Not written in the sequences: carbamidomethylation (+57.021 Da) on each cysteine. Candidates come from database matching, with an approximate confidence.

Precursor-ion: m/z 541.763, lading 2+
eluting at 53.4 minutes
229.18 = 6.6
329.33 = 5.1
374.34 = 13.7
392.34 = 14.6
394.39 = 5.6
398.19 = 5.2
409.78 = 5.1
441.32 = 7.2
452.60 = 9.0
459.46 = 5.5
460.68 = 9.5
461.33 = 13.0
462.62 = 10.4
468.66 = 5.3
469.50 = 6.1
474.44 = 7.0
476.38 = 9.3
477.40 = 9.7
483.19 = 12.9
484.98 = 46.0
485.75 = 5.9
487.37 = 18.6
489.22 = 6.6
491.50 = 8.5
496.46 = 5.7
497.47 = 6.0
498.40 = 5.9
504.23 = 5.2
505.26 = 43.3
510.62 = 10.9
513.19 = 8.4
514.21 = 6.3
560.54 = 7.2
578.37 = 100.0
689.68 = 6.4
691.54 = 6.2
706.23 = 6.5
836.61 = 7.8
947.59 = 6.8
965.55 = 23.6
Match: EYVLPSFEV (prob. 0.99)
Mods: none
Formula: C52H75N9O16
Calculated monoisotopic mass: 1081.5332 Da
Precursor neutral mass: 1081.511 Da
Stretches of unproven order: E1-V3, P5-S6
What each peak is: {"y5": 578.37, "b4": 505.26, "b8": 965.55, "b4-H2O": 487.37, "b3": 392.34, "b3-H2O": 374.34, "a4": 477.40, "b7": 836.61, "b8-H2O": 947.59, "y2-H2O": 229.18, "y6": 691.54, "y3": 394.39}

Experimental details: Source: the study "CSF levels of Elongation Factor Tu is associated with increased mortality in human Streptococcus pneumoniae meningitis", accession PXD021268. Derived from Homo sapiens. Sample conditions: material: cerebrospinal fluid; clinical group: pneumococcal meningitis; time: hospital admission, before antibiotics. Digestion was done with trypsin. Instrument and fragmentation method: LTQ Orbitrap, CID. MS2 resolution: low (0.5 m/z tolerance).